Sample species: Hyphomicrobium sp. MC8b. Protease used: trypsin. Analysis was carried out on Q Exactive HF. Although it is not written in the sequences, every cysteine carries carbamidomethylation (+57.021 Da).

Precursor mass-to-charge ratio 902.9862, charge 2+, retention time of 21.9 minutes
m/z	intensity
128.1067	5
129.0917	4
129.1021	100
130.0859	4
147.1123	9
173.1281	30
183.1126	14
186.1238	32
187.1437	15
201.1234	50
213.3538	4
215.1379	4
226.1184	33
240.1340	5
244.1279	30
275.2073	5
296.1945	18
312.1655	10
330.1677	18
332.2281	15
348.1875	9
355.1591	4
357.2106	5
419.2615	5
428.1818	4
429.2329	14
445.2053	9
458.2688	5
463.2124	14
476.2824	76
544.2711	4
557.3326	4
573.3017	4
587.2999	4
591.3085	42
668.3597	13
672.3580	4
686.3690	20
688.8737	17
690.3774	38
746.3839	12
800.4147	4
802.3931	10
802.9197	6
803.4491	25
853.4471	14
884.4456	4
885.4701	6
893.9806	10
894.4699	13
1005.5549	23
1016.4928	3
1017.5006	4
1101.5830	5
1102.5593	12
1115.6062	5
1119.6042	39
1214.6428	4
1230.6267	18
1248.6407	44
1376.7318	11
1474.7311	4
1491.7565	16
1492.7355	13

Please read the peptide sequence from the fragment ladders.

Neutral precursor mass: 1803.958 Da, from m/z 902.9862 at charge 2+.

Start at 19.018 (water plus a proton) and follow the y series from the C-terminus:
y1 147.1123: +128.0945 = K
y2 275.2073: +128.0950 = K
y3 332.2281: +57.0208 = G
y4 419.2615: +87.0334 = S
y5 476.2824: +57.0209 = G
y6 591.3085: +115.0261 = D
y7 690.3774: +99.0689 = V
y8 803.4491: +113.0717 = L/I
y10 1005.5549: +202.1058 = tentatively T + T
y11 1119.6042: +114.0493 = N
y12 1248.6407: +129.0365 = E
y13 1376.7318: +128.0911 = K
y14 1491.7565: +115.0247 = D
From the end of the y ladder to the whole peptide (MH+): 313.21 = a gap, left open

b ions, from the N-terminus, starting at a proton (1.007):
b2 201.1234: +200.1161 = maybe L/I + S, or T + V; order not shown
b4 429.2329: +228.1095 = maybe D + L/I, or E + V, or M + P; order not shown
b5 557.3326: +128.0997 = K
b6 686.3690: +129.0364 = E
b7 800.4147: +114.0457 = N
b(n) 1115.6062: +315.1915 = a gap, left open

Between the cleavages of b 201.1234 and y 1491.7565, by the precursor mass: 113.09 = L/I

These singly charged ions give only part of the sequence: {200.1161}LDKEN{202.1058}LVDGSGKK. Mass does not tell L from I, so L stands for either.

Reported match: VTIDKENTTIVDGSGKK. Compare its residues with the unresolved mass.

VT weighs 200.116, for the gap of 200.1161.
TT weighs 202.095, for the gap of 202.1058.
Peptide mass: 1803.958 Da (calculated).

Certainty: 99%
Assigned peaks:
  147.1123 y1 +K
  275.2073 y2 +K
  332.2281 y3 +G
  419.2615 y4 +S
  476.2824 y5 +G
  591.3085 y6 +D
  690.3774 y7 +V
  803.4491 y8 +I
  1005.5549 y10 +TT
  1119.6042 y11 +N
  1248.6407 y12 +E
  1376.7318 y13 +K
  688.8737 y13^2
  1491.7565 y14 +D
  746.3839 y14^2
  802.9197 y15^2 +I
  853.4471 y16^2 +T
  201.1234 b2 +VT
  429.2329 b4 +ID
  557.3326 b5 +K
  686.3690 b6 +E
  800.4147 b7 +N
  1115.6062 b10 +TTI
  129.1021 y1-H2O
  130.0859 y1-NH3
  458.2688 y5-H2O
  573.3017 y6-H2O
  672.3580 y7-H2O
  1101.5830 y11-H2O
  1102.5593 y11-NH3
  1230.6267 y12-H2O
  1474.7311 y14-NH3
  183.1126 b2-H2O
  296.1945 b3-H2O
  668.3597 b6-H2O
  884.4456 b8-NH3
  173.1281 a2
  893.9806 precursor-H2O^2
  894.4699 precursor-NH3^2
  186.1238 internal-GK
  187.1437 internal-TI-CO
  215.1379 internal-TI
  244.1279 internal-DK
  330.1677 internal-TID
  357.2106 internal-IDK